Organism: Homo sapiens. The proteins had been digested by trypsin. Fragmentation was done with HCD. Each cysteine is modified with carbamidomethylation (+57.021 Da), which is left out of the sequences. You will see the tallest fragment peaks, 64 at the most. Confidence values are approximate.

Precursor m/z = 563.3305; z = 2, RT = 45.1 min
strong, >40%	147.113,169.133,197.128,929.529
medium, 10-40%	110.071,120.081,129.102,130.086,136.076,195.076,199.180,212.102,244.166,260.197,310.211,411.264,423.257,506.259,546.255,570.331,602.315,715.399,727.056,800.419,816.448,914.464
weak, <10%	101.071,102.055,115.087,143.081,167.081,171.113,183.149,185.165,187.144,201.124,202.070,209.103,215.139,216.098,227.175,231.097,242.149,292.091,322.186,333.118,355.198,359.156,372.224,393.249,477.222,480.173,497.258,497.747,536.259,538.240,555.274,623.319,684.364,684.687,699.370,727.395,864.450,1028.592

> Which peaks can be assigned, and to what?
a2 169.133
b2 197.128
y8 929.529
y1 147.113
y1-H2O 129.102
y1-NH3 130.086
y7 816.448
y2 244.166
y5 602.315
y6 715.399
b4 411.264
b3 310.211
y9 1028.592
Imm-E 102.055
Imm-Q 101.071
int(TEQ) 359.156
int(LT) 215.139
y3 372.224
int(LT-CO) 187.144
int(TE) 231.097
y3-NH3 355.198
b4-H2O 393.249

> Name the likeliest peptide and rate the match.
PVLTLTEQPK
How sure: high